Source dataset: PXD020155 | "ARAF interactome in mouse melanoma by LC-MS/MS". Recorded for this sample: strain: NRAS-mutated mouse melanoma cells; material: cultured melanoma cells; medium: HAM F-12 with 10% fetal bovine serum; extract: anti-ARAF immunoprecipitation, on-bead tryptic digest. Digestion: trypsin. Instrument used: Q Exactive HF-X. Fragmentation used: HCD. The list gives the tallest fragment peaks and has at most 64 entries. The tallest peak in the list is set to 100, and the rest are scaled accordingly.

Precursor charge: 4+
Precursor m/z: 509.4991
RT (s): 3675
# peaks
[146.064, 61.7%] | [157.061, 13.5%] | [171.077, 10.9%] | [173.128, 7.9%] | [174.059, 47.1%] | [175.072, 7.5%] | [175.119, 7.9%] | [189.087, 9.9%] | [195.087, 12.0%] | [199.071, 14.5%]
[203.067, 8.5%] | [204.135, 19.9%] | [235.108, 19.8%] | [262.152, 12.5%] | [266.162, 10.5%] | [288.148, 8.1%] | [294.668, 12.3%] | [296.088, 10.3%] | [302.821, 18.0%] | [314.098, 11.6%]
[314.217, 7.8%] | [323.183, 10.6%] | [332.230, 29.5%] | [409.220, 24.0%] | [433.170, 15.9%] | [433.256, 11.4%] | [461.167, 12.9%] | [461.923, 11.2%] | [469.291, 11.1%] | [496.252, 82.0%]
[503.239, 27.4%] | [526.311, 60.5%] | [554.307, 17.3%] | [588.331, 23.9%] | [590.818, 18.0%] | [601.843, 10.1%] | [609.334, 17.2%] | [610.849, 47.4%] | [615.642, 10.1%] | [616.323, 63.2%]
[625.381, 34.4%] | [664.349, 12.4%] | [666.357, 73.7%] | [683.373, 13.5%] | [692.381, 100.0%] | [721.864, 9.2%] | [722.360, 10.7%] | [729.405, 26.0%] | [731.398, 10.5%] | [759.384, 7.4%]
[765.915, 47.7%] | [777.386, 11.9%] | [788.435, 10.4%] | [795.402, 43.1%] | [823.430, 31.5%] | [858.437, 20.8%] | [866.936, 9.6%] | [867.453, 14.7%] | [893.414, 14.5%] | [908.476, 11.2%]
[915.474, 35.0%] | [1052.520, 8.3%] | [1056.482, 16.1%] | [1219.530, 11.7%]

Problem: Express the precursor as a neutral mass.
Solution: In daltons, 2033.967, from (m/z − 1.00728) × 4.

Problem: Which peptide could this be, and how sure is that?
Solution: (+42.01)-MESDFYLRYYVGHKGK
Confidence: secure

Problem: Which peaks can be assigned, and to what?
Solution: 146.06 a1, 174.06 b1, 204.14 y2, 314.22 y3-H2O, 323.18 internal GHK, 332.23 y3, 433.26 internal YLR, 461.92 y11+++, 469.29 y4, 526.31 y5, 554.31 y9++, 610.85 y10++, 625.38 y6, 692.38 y11++, 765.92 y12++, 788.44 y7, 823.43 y13++, 858.44 y14-NH3++
Probably co-isolated: MRQSILEGLSFSR, charge 3, m/z 508.60; its peaks: 175.12 y1, 262.15 y2, 288.15 b2, 409.22 y3, 496.25 y4, 503.24 b4, 609.33 y5, 616.32 b5, 666.36 y6, 729.41 b6, 795.40 y7, 915.47 b8